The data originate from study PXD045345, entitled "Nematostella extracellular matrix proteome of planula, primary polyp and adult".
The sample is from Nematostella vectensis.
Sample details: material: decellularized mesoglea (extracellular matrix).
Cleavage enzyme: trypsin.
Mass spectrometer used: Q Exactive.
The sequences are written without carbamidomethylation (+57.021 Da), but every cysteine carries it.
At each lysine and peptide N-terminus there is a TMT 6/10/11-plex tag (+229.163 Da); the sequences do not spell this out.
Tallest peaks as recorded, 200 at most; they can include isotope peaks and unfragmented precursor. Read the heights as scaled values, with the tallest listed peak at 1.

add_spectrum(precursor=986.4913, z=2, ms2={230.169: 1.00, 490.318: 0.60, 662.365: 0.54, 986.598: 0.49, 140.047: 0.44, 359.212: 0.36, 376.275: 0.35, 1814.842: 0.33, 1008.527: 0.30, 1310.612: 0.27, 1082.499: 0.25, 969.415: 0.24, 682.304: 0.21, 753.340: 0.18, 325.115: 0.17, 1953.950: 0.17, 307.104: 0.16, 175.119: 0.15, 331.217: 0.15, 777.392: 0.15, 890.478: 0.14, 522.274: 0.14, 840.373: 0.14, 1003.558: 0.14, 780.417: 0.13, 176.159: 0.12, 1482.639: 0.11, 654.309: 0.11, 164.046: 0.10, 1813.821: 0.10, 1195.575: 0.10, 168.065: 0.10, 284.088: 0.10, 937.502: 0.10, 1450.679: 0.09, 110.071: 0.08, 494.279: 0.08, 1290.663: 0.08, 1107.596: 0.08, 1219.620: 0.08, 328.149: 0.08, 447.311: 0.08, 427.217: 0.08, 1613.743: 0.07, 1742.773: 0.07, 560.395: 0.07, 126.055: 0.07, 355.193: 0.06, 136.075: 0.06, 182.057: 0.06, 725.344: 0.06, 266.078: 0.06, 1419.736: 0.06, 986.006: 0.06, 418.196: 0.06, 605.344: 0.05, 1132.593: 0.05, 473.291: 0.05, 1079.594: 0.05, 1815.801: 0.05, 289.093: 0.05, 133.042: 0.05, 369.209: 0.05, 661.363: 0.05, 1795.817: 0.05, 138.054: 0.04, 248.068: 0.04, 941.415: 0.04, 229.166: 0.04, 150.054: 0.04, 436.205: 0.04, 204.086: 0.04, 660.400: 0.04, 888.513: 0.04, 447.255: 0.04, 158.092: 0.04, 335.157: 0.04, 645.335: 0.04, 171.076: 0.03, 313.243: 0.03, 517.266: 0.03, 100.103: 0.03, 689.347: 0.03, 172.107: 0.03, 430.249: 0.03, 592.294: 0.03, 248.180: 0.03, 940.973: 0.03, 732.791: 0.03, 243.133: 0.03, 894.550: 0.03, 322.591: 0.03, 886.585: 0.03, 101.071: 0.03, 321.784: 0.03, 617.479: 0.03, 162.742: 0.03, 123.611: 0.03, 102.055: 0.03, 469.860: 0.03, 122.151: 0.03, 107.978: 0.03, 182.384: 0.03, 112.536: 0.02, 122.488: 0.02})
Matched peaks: 376.28 y1+ | 490.32 y2+ | 605.34 y3+ | 662.37 y4+ | 777.39 y5+ | 890.48 y6+ | 1003.56 y7+ | 1132.59 y8+ | 1290.66 y10+ | 359.21 b1+ | 522.27 b2+ | 682.30 b3+ | 753.34 b4+ | 840.37 b5+ | 969.42 b6+ | 1082.50 b7+ | 1195.58 b8+ | 1310.61 b9+ | 473.29 y2-NH3+ | 645.34 y4-NH3+ | 331.22 a1+ | 494.28 a2+ | 654.31 a3+ | 725.34 a4+ | 941.42 a6+ | 243.13 int EL | 102.06 E immonium | 133.04 C(cam) immonium | 136.08 Y immonium | 230.17 tag ion
Likeliest peptide: EYCASELLDGDNK (99%)
Mods: only the fixed ones
Chemical formula: C78[13C]8H136N18[15N]2O30S
Calculated mass: 1970.9661 Da
Precursor error: +1.0 ppm
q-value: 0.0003
From protein: Ubiquitin carboxyl-terminal hydrolase 7 (NEMVEDRAFT_v1g172482, A7SNG8)
Residues: 349-361
Measured neutral mass: 1970.968 Da